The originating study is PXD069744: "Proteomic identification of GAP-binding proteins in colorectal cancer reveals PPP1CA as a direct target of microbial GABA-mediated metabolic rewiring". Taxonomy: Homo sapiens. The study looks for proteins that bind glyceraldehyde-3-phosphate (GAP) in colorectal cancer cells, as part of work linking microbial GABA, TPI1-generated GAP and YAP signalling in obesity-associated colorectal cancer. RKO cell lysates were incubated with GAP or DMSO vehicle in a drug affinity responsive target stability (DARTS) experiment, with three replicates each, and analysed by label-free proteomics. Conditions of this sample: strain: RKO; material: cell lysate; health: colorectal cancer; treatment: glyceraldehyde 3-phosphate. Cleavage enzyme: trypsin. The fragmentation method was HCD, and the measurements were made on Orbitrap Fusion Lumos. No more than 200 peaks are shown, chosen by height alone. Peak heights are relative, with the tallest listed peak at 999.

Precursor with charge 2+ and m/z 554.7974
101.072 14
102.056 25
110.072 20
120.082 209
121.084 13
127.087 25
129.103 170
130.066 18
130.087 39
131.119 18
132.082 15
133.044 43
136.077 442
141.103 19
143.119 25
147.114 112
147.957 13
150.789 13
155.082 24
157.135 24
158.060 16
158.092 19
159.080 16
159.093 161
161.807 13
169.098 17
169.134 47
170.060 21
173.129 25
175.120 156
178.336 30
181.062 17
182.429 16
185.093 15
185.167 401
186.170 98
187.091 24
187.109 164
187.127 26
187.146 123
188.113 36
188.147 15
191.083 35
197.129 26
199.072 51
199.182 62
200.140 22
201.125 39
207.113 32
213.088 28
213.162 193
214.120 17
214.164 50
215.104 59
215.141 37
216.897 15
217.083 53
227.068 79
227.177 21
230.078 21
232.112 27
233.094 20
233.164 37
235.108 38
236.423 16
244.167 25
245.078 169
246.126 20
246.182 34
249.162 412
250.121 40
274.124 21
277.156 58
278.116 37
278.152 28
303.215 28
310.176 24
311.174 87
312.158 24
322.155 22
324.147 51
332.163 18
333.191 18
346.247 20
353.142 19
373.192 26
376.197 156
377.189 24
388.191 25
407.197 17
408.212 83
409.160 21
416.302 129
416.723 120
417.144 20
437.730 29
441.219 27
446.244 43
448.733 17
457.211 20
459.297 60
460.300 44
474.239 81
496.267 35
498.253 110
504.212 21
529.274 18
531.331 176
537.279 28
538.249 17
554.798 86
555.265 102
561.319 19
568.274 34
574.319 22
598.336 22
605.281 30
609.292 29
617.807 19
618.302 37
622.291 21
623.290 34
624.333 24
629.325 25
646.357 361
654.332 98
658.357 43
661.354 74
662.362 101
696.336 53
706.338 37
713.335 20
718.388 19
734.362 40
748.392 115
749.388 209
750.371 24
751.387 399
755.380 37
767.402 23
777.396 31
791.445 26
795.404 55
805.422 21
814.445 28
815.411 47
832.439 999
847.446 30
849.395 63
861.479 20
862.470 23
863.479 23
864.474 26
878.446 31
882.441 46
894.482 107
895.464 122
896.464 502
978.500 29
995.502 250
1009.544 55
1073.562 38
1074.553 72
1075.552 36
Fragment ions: 175.120 = y1 | 303.215 = y2 | 416.302 = y3 | 531.331 = y4 | 646.357 = y5 | 832.439 = y6 | 416.723 = y6++ | 995.502 = y7 | 498.253 = y7++ | 277.156 = b2 | 158.092 = y1-NH3 | 629.325 = y5-NH3 | 815.411 = y6-NH3 | 408.212 = y6-NH3++ | 249.162 = a2 | 554.798 = p++ | 417.144 = int(WDD) | 136.077 = imm(Y) | 159.093 = imm(W)
Potential peptides:
1) LYWDDLKR	almost certain
Formula: C52H77N13O14
Error: +8.1 ppm
Bonds covered: 7 of 7
From protein: Transferrin receptor protein 1 (TFRC, P02786)
Protein positions: 122-129
Neutral mass: 1107.580 Da